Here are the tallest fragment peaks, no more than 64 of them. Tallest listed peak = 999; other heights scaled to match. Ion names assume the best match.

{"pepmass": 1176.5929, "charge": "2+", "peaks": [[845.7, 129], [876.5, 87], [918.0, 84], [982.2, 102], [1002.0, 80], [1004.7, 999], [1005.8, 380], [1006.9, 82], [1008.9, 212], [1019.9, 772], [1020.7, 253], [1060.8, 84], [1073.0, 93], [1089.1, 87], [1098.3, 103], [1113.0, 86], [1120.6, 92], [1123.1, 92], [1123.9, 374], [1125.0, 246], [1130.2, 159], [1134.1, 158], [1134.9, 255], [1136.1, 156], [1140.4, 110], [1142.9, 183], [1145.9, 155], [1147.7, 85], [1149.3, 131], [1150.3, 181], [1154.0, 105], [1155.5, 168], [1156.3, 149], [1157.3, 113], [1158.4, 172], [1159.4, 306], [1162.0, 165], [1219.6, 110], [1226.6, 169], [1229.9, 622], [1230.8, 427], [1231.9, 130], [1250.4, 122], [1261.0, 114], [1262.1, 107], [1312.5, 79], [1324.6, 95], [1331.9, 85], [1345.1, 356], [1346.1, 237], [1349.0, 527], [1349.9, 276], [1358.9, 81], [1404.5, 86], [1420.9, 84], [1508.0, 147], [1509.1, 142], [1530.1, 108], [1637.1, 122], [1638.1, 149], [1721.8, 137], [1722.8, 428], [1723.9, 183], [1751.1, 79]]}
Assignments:
ion	m/z
y10+	1004.7
y12+	1229.9
y13+	1345.1
y14+	1508.0
y15+	1637.1
b7+	845.7
b8+	1008.9
b9+	1123.9
b11+	1349.0
b11-NH3+	1331.9
y10+ isotope	1005.8
b9+ isotope	1125.0
y12+ isotope	1230.8
y13+ isotope	1346.1
b11+ isotope	1349.9
y14+ isotope	1509.1
y15+ isotope	1638.1
Top candidate: TLQLFIEYDPQPPFDSGSVAK 90%
Modified residues: none; Chemical formula: C109H162N24O34; Calculated mass: 2351.1685 Da; Intensity explained: 44%; Backbone bonds with an ion: 5 of 20; Residues whose order the peaks leave open: T1-I6, P10-Q11, P12-K21

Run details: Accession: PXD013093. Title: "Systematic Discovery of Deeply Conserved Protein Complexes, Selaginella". Organism of origin: Selaginella moellendorffii. Experimental condition: run type: fraction series; material: green tissue; extract: native protein extract, size exclusion chromatography; fraction: SEC fraction 04. Protease: trypsin. The instrument used was Orbitrap Fusion Lumos. Fragment tolerance: 0.5 m/z.